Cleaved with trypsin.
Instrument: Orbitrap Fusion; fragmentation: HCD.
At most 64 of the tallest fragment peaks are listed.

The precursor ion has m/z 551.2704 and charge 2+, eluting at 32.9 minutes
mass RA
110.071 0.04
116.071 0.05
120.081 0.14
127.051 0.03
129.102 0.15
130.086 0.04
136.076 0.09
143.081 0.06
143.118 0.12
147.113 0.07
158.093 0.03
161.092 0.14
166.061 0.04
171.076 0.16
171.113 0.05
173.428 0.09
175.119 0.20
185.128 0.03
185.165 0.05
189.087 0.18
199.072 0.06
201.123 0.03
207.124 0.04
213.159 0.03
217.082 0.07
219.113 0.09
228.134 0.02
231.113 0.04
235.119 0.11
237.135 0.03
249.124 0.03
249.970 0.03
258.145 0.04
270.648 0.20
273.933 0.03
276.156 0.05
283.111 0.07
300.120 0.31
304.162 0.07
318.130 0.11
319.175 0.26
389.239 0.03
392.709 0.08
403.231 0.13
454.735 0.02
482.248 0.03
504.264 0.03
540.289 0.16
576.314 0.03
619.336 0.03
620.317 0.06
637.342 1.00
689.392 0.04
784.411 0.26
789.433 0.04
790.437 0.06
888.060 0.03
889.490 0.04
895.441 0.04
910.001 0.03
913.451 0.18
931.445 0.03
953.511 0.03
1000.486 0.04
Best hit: TSEFPHVER, firm
PTMs: none
Monoisotopic mass: 1100.5251 Da
Error: +1.1 ppm
Share of listed intensity explained: 70%
Backbone bonds with an ion: 8 of 8
Peak labels:
175.119: y1
304.162: y2
403.231: y3
540.289: y4
270.648: y4^2+
637.342: y5
319.175: y5^2+
784.411: y6
392.709: y6^2+
913.451: y7
1000.486: y8
189.087: b2
318.130: b3
158.093: y1-NH3
619.336: y5-H2O
620.317: y5-NH3
895.441: y7-H2O
171.076: b2-H2O
300.120: b3-H2O
161.092: a2
199.072: int SE-H2O
207.124: int PH-CO
217.082: int SE
235.119: int PH
237.135: int HV
110.071: imm(H)
120.081: imm(F)